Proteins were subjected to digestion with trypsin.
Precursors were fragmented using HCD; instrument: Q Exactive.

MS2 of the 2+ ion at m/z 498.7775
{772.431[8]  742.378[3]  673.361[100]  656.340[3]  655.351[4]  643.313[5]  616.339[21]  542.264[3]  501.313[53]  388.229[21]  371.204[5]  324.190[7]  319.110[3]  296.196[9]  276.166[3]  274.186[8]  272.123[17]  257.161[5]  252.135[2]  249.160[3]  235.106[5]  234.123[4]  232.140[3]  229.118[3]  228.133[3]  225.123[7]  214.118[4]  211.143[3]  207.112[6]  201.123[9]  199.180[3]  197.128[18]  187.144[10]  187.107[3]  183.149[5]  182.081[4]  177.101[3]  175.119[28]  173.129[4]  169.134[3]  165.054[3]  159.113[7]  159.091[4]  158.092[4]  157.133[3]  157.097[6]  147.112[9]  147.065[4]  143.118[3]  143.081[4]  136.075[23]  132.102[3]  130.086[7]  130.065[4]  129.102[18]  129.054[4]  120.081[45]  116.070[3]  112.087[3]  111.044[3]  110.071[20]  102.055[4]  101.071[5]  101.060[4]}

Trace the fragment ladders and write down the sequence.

In neutral form, the 2+ precursor at m/z 498.7775 has a mass of 995.540 Da.

For the y series, read from the C-terminus and start from water plus a proton (19.018):
y1 175.119: +156.101 = R
y2 274.186: +99.067 = V
y3 388.229: +114.043 = N
y4 501.313: +113.084 = L/I
y5 616.339: +115.026 = D
y6 673.361: +57.022 = G
y7 772.431: +99.070 = V
Difference between MH+ and the last y ion: 224.12 = an unresolved gap

The b-ion series, read from the N-terminus, with a start of 1.007 (one proton):
b ion 225.123: +224.116 = an unresolved gap
b ion 324.190: +99.067 = V

Putting the steps together: <gap 224.116>VGDLNVR. This is not a full sequence. Read L as L or I.

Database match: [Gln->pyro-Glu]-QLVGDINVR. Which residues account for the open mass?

224.116 Da is [Gln->pyro-Glu]-QL, whose residues add up to 224.116.
Calculated mass 995.540 Da; observed 995.540 Da.

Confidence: 0.99
Interpreted peaks: y1+ 175.119, y2+ 274.186, y3+ 388.229, y4+ 501.313, y5+ 616.339, y6+ 673.361, y7+ 772.431, b2+ 225.123, b3+ 324.190, y1-NH3+ 158.092, y2-NH3+ 257.161, y3-NH3+ 371.204, y6-H2O+ 655.351, y6-NH3+ 656.340, b2-H2O+ 207.112, a2+ 197.128, a3+ 296.196, internal VG-CO 129.102, internal VG 157.097, internal DI-CO 201.123, internal NV 214.118, internal IN 228.133, internal DI 229.118, internal VGD 272.123, imm Q 101.071, imm R-NH3 112.087